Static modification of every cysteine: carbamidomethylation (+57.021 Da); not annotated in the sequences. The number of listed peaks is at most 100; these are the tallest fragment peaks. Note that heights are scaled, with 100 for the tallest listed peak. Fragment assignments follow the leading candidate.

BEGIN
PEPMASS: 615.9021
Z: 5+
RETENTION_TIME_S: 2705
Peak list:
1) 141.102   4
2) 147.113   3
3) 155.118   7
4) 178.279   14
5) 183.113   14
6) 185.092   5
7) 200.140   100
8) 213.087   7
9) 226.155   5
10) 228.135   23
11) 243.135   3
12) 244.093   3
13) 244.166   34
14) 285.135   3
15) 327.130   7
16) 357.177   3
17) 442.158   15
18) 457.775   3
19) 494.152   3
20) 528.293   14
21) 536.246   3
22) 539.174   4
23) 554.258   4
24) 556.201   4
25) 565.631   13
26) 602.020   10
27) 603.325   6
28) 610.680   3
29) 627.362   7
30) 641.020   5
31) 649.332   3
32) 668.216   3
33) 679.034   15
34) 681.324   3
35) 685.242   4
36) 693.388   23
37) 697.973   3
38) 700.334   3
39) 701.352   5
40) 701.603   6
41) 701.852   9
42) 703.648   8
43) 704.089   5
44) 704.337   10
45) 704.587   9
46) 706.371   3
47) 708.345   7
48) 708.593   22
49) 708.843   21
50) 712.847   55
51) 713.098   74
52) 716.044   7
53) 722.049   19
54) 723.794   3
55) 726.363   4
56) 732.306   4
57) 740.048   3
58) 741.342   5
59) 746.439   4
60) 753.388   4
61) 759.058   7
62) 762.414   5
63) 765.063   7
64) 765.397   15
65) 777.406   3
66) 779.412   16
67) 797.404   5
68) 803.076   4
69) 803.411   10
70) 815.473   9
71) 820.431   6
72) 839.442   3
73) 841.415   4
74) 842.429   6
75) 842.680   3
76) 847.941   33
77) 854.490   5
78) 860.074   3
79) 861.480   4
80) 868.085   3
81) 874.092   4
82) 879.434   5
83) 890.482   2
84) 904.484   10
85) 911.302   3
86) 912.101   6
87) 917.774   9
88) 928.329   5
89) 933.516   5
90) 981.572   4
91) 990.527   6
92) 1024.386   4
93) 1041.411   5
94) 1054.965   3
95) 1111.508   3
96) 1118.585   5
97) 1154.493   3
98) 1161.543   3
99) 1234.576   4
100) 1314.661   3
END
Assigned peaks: 147.11 is y(1)+ +K; 244.17 is y(2)+ +P; 528.29 is y(4)+ +FH; 627.36 is y(5)+ +V; 854.49 is y(7)+ +NI; 693.39 is y(11)++; 779.41 is y(13)++ +GD; 847.94 is y(14)++ +H; 565.63 is y(14)+++; 904.48 is y(15)++ +I; 603.33 is y(15)+++; 641.02 is y(16)+++ +L; 679.03 is y(17)+++ +N; 722.05 is y(18)+++ +E; 765.06 is y(19)+++ +E; 803.08 is y(20)+++ +N; 841.42 is y(21)+++ +D; 879.43 is y(22)+++ +N; 917.77 is y(23)+++ +D; 228.14 is b(2)+ +NL; 554.26 is b(5)+ +PDN; 1041.41 is b(9)+; 1111.51 is b(19)++; 741.34 is b(19)+++; 226.16 is y(2)-H2O+; 536.25 is b(5)-H2O+; 1024.39 is b(9)-NH3+; 200.14 is a(2)+; 185.09 is int(PD-CO); 213.09 is int(PD); 244.09 is int(NE); 285.14 is int(FH); 327.13 is int(PDN); 357.18 is int(ENL); 442.16 is int(PDND); 556.20 is int(PDNDN); 685.24 is int(PDNDNE); 765.40 is y(19)+++ M+1; 803.41 is y(20)+++ M+1
Top candidate: NLPDNDNEENLIHGDFRLDNIVFHPK
Assignment confidence: 0.99
Formula: C135H203N39O44
Calculated mass: 3074.4846 Da
Bonds covered: 18 of 25
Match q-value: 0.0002
Precursor neutral mass: 3074.474 Da
Order not fixed by the main ion series: N1-L2, G14-D15, F16-D19, N20-I21, F23-H24

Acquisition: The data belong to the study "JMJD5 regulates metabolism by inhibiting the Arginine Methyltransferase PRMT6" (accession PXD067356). The study covers Homo sapiens and Mus musculus. Sample details: genotype: JMJD5 catalytically dead mutant. Enzyme used for proteolysis: trypsin. Instrument: Orbitrap Fusion Lumos; fragmentation: HCD.